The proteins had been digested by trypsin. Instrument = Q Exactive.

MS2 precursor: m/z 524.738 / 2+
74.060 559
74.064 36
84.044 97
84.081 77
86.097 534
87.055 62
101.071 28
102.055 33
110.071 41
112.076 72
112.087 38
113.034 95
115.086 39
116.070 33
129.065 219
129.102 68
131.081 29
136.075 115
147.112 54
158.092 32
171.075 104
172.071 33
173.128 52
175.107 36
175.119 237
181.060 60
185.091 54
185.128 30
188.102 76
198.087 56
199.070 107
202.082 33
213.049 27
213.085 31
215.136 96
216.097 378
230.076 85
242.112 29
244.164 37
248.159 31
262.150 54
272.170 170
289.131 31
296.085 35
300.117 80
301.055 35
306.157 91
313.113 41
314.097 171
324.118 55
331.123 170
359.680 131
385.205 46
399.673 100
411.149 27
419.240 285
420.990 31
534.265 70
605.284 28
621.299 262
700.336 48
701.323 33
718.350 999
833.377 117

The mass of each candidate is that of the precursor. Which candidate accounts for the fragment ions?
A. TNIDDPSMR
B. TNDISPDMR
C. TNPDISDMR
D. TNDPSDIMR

D
The counts of b and y ions that match are 4 for A, 7 for B, 5 for C and 10 for D.

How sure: 99%
Ion assignments: y6 at 718.35, a1 at 74.06, imm(L/I) at 86.10, b2 at 216.10, y3 at 419.24, y5 at 621.30, y1 at 175.12, b3-NH3 at 314.10, b3 at 331.12, y6++ at 359.68, y7 at 833.38, b2-NH3 at 199.07, y2 at 306.16, int. ND at 230.08, int. DPS at 300.12, a2 at 188.10, y4 at 534.27, imm(N) at 87.06, b2-H2O at 198.09, int. PS at 185.09, y6-H2O at 700.34, b3-H2O at 313.11, imm(R-NH3) at 112.09, y6-NH3 at 701.32, int. ND-CO at 202.08, y1-NH3 at 158.09, int. DP at 213.09, y2-NH3 at 289.13, b4-NH3 at 411.15